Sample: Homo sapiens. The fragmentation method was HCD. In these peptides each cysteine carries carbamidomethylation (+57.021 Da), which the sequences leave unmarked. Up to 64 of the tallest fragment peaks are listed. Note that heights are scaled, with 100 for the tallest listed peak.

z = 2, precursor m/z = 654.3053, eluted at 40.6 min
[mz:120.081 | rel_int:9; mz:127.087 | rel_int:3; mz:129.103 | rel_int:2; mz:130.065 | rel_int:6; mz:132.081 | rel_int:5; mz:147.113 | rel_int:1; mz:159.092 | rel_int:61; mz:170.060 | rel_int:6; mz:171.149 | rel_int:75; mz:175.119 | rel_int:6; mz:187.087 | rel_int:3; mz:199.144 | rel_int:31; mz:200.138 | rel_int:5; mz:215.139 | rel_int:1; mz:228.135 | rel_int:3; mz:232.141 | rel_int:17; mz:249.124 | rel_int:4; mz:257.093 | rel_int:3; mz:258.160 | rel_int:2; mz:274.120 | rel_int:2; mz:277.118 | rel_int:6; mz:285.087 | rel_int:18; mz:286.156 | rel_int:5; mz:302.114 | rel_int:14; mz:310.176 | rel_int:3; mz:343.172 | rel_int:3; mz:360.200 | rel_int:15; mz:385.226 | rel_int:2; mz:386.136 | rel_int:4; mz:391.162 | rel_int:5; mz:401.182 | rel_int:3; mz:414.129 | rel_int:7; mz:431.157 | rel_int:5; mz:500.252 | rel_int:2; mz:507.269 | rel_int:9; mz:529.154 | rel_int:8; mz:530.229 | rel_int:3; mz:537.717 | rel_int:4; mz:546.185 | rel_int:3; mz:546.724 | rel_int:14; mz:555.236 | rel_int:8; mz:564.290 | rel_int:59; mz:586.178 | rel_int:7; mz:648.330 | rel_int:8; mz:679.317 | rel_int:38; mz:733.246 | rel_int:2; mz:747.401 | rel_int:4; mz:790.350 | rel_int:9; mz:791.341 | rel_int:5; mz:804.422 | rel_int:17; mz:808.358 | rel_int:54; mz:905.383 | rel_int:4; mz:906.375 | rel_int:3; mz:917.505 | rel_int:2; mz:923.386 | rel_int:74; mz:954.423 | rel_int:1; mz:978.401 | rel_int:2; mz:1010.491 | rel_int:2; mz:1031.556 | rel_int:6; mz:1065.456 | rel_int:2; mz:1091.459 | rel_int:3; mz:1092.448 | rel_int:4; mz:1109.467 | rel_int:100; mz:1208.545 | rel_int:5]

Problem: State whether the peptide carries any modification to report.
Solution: Modifications to report: none.

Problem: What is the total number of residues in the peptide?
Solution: The peptide has 11 residues.

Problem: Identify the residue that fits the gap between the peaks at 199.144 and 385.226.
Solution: Subtraction gives 186.082, which matches the residue mass of tryptophan (W) (186.079).

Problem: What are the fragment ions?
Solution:
m/z 120.081: immonium F
m/z 159.092: immonium W
m/z 171.149: a(2)
m/z 175.119: y(1)
m/z 199.144: b(2)
m/z 232.141: y(2)
m/z 258.160: internal VW-CO
m/z 274.120: internal WD-CO
m/z 286.156: internal VW
m/z 302.114: internal WD
m/z 343.172: y(3)-NH3
m/z 360.200: y(3)
m/z 385.226: b(3)
m/z 401.182: internal VWD
m/z 431.157: internal WDE
m/z 500.252: b(4)
m/z 507.269: y(4)
m/z 530.229: internal VWDE
m/z 546.185: internal WDED
m/z 546.724: y(9)-NH3++
m/z 555.236: y(9)++
m/z 564.290: y(5)
m/z 679.317: y(6)
m/z 790.350: y(7)-H2O
m/z 791.341: y(7)-NH3
m/z 808.358: y(7)
m/z 905.383: y(8)-H2O
m/z 923.386: y(8)
m/z 1091.459: y(9)-H2O
m/z 1092.448: y(9)-NH3
m/z 1109.467: y(9)
m/z 1208.545: y(10)

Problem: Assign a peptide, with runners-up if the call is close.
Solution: VVWDEDGFQGR
Certainty: 0.99
Other candidates: none in contention

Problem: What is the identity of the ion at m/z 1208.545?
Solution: That peak, m/z 1208.545, is y(10): the last 10 residues (VWDEDGFQGR), charge 1+.

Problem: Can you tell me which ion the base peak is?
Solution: The signal at m/z 1109.467 is annotated y(9): the last 9 residues (WDEDGFQGR), charge 1+.